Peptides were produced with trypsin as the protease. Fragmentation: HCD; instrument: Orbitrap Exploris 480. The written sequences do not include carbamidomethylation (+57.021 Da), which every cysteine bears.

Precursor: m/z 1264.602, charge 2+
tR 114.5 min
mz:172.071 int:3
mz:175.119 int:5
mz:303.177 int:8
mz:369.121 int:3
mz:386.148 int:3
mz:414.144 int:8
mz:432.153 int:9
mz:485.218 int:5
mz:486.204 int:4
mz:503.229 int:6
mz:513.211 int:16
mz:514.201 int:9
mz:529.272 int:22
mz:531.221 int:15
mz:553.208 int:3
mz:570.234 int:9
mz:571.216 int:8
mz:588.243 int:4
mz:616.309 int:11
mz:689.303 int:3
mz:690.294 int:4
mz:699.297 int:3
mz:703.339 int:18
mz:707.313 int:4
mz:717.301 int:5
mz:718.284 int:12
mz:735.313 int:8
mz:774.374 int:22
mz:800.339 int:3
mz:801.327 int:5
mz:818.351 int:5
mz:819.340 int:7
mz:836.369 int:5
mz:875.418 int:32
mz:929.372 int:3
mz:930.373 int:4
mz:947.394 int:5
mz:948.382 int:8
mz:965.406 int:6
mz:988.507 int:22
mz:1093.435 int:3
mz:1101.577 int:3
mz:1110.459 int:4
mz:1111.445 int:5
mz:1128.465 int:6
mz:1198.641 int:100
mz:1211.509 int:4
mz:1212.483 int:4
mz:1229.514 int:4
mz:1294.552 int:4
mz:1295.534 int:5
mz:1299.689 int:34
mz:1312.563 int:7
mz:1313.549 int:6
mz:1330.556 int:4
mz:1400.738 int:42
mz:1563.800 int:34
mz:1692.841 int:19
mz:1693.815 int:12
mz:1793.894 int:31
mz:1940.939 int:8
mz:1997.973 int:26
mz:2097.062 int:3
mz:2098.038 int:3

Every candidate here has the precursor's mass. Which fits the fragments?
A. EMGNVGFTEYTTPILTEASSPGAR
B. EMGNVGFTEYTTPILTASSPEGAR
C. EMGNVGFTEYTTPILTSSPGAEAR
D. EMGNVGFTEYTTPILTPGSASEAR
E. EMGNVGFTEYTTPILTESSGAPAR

B
The matched b and y ions number 24 for A, 27 for B, 23 for C, 23 for D and 23 for E.

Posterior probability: 99%
Peak labels: 1198.641 y12, 1400.738 y14, 1563.800 y15, 1299.689 y13, 875.418 y9, 1793.894 y17, 1997.973 y19, 774.374 y8, 988.507 y10, 529.272 y5, 1692.841 y16, 703.339 y7, 513.211 b5-H2O, 531.221 b5, 718.284 b7-NH3, 616.309 y6, 570.234 b6-H2O, 432.153 b4, 514.201 b5-NH3, 414.144 b4-H2O, 571.216 b6-NH3, 1940.939 y18, 303.177 y3, 948.382 b9-NH3, 735.313 b7, 1312.563 b12-H2O, 819.340 b8-NH3, 1128.465 b10, 1313.549 b12-NH3, 965.406 b9, 503.229 a5, 175.119 y1, 836.369 b8, 717.301 b7-H2O, 947.394 b9-H2O, 1111.445 b10-NH3, 818.351 b8-H2O, 1330.556 b12, 1212.483 b11-NH3, 1229.514 b11, 707.313 a7, 588.243 b6, 1110.459 b10-H2O, 1211.509 b11-H2O, 172.071 internal GN, 2097.062 y20, 1101.577 y11